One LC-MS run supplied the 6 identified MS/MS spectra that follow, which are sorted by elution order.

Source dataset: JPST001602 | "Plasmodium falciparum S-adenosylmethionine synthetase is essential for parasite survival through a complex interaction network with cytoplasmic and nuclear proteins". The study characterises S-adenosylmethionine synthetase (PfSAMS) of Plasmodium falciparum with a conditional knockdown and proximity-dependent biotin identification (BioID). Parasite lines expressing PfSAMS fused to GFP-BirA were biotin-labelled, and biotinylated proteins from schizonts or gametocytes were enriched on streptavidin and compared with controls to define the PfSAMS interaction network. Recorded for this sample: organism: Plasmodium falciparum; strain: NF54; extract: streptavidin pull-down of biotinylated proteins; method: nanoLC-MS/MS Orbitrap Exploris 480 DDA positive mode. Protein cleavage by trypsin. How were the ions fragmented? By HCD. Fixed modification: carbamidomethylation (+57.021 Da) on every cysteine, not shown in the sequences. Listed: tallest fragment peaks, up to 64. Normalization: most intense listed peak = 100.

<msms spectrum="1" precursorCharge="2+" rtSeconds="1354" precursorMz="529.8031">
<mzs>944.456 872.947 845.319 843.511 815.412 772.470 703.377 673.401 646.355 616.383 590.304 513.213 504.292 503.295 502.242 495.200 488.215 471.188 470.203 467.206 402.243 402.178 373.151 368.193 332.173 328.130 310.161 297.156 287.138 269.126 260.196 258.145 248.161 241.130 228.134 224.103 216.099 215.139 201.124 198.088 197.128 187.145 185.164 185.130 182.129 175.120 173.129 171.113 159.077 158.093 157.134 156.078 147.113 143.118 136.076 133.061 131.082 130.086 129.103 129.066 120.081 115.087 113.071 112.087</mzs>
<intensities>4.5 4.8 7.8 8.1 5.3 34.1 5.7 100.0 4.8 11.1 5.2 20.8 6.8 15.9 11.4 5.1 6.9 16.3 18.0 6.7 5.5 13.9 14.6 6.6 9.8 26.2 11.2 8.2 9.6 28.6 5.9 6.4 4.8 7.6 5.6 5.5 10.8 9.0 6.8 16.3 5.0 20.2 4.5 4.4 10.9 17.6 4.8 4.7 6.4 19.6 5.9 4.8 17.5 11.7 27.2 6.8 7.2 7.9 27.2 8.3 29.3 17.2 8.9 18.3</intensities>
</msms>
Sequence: GASAVGLTAGVR, 99%
Theoretical neutral mass: 1057.5880 Da; Precursor mass error: +3.4 ppm; Share of listed intensity explained: 40%
Interpreted peaks:
112.087: imm. R-NH3
129.066: b2
158.093: y1-NH3
175.120: y1
198.088: b3-H2O
216.099: b3
228.134: internal AVG
258.145: internal SAV
269.126: b4-H2O
287.138: b4
368.193: b5-H2O
402.243: y4
503.295: y5
616.383: y6
673.401: y7
772.470: y8
843.511: y9

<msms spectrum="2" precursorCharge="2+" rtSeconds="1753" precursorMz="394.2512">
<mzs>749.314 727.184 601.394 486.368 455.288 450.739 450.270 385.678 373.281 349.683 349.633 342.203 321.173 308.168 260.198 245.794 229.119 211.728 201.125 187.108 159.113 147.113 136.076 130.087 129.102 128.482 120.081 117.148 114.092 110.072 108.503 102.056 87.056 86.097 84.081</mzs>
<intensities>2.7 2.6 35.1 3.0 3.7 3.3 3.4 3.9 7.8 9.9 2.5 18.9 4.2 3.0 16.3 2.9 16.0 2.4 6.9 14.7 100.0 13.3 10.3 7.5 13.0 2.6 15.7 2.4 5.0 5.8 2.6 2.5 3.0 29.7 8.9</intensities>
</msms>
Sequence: SVDLLLK, 95%
Theoretical neutral mass: 786.4851 Da; Precursor mass error: +3.5 ppm; Share of listed intensity explained: 77%
Interpreted peaks:
84.081: imm. K-NH3
86.097: imm. L/I
129.102: y1-H2O
130.087: y1-NH3
147.113: y1
159.113: a2
187.108: b2
201.125: internal DL-CO
229.119: internal DL
260.198: y2
342.203: internal DLL
373.281: y3
455.288: internal DLLL
486.368: y4
601.394: y5

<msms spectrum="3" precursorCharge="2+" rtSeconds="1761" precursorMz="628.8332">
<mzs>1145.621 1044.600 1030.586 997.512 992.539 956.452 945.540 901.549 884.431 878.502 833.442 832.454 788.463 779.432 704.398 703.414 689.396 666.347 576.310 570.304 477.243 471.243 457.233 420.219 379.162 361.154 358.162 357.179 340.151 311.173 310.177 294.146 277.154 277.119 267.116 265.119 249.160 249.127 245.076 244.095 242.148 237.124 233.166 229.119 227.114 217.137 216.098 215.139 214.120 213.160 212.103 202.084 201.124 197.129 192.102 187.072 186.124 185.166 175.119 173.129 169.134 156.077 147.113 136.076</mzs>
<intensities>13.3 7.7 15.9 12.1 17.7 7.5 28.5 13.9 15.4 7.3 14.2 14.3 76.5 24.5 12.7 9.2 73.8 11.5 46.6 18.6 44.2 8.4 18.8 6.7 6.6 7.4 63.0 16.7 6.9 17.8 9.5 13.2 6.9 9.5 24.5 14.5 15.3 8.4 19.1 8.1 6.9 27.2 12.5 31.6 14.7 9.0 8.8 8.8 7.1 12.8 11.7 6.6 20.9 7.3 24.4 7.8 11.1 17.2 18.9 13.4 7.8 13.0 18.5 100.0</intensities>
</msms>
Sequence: YTNVINEIYK, 99%
Theoretical neutral mass: 1255.6449 Da; Precursor mass error: +5.6 ppm; Share of listed intensity explained: 22%
Interpreted peaks:
136.076: imm. Y
147.113: y1
237.124: a2
265.119: b2
310.177: y2
357.179: internal INE
361.154: b3-H2O
379.162: b3
666.347: y5
779.432: y6
878.502: y7
992.539: y8

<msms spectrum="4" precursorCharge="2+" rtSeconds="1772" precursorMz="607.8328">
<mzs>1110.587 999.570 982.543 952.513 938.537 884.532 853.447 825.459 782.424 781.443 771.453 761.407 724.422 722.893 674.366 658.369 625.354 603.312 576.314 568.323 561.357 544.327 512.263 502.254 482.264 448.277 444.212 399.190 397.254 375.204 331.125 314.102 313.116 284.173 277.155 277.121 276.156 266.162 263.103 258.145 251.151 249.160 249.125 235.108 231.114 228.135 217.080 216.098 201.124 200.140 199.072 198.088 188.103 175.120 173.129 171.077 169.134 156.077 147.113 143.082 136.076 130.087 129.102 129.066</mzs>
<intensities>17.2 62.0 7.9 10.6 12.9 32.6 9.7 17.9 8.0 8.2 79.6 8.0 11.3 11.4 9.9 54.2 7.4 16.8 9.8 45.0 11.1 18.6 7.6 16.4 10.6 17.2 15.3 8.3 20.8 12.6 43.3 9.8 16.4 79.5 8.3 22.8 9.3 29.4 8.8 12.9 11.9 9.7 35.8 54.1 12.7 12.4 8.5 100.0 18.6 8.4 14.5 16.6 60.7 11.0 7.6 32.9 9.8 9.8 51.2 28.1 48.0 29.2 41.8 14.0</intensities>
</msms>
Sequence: NTDIINFIHK, 99%
Theoretical neutral mass: 1213.6455 Da; Precursor mass error: +4.5 ppm; Share of listed intensity explained: 57%
Interpreted peaks:
129.102: y1-H2O
130.087: y1-NH3
147.113: y1
188.103: a2
198.088: b2-H2O
199.072: b2-NH3
200.140: internal IN-CO
216.098: b2
228.135: internal IN
251.151: internal IH
266.162: y2-H2O
284.173: y2
313.116: b3-H2O
314.102: b3-NH3
331.125: b3
375.204: internal INF
397.254: y3
444.212: b4
512.263: internal NFIH
544.327: y4
658.369: y5
771.453: y6
884.532: y7
982.543: y8-NH3
999.570: y8

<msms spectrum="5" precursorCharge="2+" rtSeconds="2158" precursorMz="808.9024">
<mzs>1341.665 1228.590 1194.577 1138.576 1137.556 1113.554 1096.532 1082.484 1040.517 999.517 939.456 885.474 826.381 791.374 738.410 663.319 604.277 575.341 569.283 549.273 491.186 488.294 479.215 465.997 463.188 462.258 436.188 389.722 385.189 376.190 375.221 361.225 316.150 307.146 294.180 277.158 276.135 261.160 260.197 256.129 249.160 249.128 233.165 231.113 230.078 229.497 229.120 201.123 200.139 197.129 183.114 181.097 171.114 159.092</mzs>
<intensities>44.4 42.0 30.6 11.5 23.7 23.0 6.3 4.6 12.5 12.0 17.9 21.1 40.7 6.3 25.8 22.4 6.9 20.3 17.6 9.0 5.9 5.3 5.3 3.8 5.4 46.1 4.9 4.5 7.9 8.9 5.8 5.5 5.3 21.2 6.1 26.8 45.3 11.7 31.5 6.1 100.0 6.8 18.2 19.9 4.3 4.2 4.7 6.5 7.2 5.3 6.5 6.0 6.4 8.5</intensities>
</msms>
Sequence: GAFLDNNFYISDIK, 99%
Theoretical neutral mass: 1615.7882 Da; Precursor mass error: +1.3 ppm; Share of listed intensity explained: 60%
Interpreted peaks:
183.114: internal IS-H2O
201.123: internal IS
229.120: internal LD
230.078: internal DN
233.165: internal FL-CO
249.160: internal YI-CO
260.197: y2
261.160: internal FL
276.135: b3
277.158: internal YI
316.150: internal ISD
375.221: y3
376.190: internal FLD
462.258: y4
479.215: internal YISD
575.341: y5
738.410: y6
885.474: y7
999.517: y8
1096.532: y9-NH3
1113.554: y9
1228.590: y10
1341.665: y11

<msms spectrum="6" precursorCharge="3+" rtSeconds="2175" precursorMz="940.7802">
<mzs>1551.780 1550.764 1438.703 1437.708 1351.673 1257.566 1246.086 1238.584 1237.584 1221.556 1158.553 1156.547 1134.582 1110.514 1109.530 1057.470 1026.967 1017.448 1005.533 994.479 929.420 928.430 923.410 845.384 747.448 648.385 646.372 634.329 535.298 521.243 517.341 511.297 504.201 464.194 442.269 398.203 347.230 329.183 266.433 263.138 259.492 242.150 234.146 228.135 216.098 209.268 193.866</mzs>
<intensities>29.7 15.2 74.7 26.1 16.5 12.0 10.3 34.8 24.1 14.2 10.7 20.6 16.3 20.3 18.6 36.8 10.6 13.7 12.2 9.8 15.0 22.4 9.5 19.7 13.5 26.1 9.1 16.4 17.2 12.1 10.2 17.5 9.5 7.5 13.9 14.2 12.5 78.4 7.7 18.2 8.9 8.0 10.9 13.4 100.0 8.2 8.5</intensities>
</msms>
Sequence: LGNIHIVEEENSNNTVEYMLNEMK, 90%
Theoretical neutral mass: 2819.3106 Da; Precursor mass error: +2.9 ppm; Share of listed intensity explained: 22%
Interpreted peaks:
521.243: y4
535.298: b5
634.329: y5
648.385: b6
747.448: b7
928.430: y7
1005.533: b9
1057.470: y8
1134.582: b10
1156.547: y9
1257.566: y10